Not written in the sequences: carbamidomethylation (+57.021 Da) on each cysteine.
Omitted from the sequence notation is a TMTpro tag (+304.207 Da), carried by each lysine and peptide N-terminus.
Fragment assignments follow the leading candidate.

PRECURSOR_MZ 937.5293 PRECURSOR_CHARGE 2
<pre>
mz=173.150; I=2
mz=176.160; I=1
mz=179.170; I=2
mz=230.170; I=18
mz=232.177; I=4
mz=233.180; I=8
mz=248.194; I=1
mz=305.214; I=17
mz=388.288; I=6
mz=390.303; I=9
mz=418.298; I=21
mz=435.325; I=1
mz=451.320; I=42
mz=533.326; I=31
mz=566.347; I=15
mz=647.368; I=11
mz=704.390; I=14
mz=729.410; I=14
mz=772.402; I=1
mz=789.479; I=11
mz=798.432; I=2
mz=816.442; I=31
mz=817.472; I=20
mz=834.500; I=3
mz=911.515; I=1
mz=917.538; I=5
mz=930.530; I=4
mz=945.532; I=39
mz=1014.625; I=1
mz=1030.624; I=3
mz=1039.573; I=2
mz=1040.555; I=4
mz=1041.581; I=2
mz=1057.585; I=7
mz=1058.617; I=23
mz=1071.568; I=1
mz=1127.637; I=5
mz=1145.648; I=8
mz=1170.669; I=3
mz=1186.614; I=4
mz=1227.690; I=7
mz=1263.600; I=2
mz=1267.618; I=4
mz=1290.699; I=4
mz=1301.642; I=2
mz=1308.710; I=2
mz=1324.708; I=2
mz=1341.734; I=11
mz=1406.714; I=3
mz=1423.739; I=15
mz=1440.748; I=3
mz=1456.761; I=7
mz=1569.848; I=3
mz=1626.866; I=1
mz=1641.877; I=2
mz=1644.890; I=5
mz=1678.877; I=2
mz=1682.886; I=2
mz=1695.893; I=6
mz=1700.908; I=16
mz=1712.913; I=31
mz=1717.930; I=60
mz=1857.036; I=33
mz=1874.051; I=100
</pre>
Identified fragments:
* 451.320 = y1
* 566.347 = y2
* 729.410 = y3
* 816.442 = y4
* 1057.585 = y6
* 1170.669 = y7
* 1227.690 = y8
* 1341.734 = y9
* 1456.761 = y10
* 418.298 = b1
* 533.326 = b2
* 647.368 = b3
* 704.390 = b4
* 817.472 = b5
* 945.532 = b6
* 1058.617 = b7
* 1145.648 = b8
* 1308.710 = b9
* 1423.739 = b10
* 798.432 = y4-H2O
* 911.515 = y5-H2O
* 1039.573 = y6-H2O
* 1040.555 = y6-NH3
* 1324.708 = y9-NH3
* 1041.581 = b7-NH3
* 1127.637 = b8-H2O
* 1290.699 = b9-H2O
* 1406.714 = b10-NH3
* 390.303 = a1
* 789.479 = a5
* 917.538 = a6
* 1030.624 = a7
* 1874.051 = precursor
* 305.214 = intact tag
Sequence: LDNGLQISYDK
Probability correct: 99%
Theoretical neutral mass: 1873.0442 Da
Bond coverage: 10 of 10
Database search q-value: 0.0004
Protein: Apoptosis-inducing factor 1, mitochondrial (AIFM1, A0A9F2WLA6)
Species: Python bivittatus
Observed mass: 1873.044 Da

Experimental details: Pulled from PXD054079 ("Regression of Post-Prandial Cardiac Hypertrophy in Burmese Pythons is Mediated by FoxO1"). The sample under study is from Python bivittatus. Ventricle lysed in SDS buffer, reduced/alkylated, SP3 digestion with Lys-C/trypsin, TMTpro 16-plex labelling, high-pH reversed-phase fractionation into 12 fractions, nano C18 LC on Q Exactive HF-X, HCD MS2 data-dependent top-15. Sample details: material: heart ventricle tissue; mixed: pooled feeding timepoints (TMT multiplex). The peptides come from proteins digested with trypsin. These spectra were measured on Q Exactive HF-X. These are deconvoluted peaks, so an ion of higher charge, the precursor included, can appear at its 1+ m/z.